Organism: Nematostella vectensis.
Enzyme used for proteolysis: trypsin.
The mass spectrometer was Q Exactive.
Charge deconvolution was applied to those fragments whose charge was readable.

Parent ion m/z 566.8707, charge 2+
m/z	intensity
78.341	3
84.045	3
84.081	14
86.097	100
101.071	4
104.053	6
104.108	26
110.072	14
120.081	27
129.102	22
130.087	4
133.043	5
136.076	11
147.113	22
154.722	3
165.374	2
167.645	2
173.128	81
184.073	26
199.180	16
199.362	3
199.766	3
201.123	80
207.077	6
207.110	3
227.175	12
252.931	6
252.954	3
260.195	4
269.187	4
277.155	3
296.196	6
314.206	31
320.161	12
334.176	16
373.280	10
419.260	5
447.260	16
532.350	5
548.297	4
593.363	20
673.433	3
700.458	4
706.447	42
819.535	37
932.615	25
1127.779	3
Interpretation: SLLLLGYLLK (99%)
PTMs: none; Molecular formula: C56H97N11O13; Calculated mass: 1131.7267 Da; Error: +0.1 ppm; Explained intensity: 76%; Bonds covered: 7 of 9; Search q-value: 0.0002; Protein: ENTH domain-containing protein (NEMVEDRAFT_v1g82777, A7RIC8); Residues whose order the peaks leave open: S1-L2, G6-Y7
Fragment matches: immonium K-NH3 84.08, immonium L/I 86.10, y1-H2O 129.10, y1-NH3 130.09, immonium Y 136.08, y1 147.11, a2 173.13, int(LL-CO) 199.18, b2 201.12, int(LL) 227.18, y2 260.20, int(YL) 277.16, b3-H2O 296.20, b3 314.21, int(LGY) 334.18, y3 373.28, int(LLGY) 447.26, y5 593.36, y6 706.45, y7 819.54, y8 932.62